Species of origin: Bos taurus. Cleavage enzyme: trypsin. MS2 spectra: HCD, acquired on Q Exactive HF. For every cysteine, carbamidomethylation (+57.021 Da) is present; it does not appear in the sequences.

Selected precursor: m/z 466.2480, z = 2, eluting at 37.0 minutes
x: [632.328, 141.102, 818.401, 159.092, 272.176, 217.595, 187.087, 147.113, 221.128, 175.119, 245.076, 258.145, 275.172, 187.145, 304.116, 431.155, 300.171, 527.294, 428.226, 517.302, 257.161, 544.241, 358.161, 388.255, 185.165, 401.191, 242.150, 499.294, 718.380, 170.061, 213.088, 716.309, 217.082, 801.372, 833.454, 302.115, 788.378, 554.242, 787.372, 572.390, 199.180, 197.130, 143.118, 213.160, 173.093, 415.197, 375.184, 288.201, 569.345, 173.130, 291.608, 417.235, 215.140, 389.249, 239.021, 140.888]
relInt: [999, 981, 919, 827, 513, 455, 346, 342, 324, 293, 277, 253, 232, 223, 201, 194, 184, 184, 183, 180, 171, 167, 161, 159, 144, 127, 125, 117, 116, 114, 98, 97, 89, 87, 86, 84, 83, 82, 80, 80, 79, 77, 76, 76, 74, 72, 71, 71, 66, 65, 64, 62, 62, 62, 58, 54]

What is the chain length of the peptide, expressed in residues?
Residues: 7.

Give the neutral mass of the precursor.
Subtract 1.00728 from the m/z and multiply the result by 2: 930.481 Da.

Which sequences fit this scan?
IWDELQK
Estimated probability: 0.99

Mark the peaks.
632.33 (y5+) | 818.40 (y6+) | 159.09 (imm(W)) | 272.18 (a2+) | 147.11 (y1+) | 245.08 (DE internal) | 258.15 (y2-NH3+) | 275.17 (y2+) | 431.16 (WDE internal) | 300.17 (b2+) | 517.30 (y4+) | 257.16 (y2-H2O+) | 544.24 (b4+) | 358.16 (DEL internal) | 388.26 (y3+) | 401.19 (y6-NH3++) | 242.15 (LQ internal) | 499.29 (y4-H2O+) | 217.08 (DE-CO internal) | 801.37 (y6-NH3+) | 302.12 (WD internal) | 415.20 (b3+)